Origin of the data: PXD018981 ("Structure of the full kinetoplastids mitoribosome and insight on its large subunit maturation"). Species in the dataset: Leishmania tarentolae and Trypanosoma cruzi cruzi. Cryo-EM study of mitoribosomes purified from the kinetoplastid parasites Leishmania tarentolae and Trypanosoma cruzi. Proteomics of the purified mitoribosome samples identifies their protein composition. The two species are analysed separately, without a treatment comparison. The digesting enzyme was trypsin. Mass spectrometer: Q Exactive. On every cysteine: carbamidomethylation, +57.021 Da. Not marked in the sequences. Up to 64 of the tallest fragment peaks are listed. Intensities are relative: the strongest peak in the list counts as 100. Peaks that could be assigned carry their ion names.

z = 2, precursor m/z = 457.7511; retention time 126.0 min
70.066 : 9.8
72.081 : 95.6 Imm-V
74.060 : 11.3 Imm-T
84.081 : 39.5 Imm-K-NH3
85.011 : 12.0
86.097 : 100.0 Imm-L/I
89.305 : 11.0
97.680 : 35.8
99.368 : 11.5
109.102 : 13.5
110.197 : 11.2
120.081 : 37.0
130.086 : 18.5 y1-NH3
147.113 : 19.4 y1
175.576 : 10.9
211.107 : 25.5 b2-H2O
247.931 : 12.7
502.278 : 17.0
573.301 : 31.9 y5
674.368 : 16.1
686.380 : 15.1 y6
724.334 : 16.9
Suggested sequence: EVLTSHTK
Probability: 90%
Modified residues: none
Molecular formula: C39H67N11O14
Monoisotopic mass: 913.4869 Da
Mass error: +0.8 ppm
Bond coverage: 3 of 7
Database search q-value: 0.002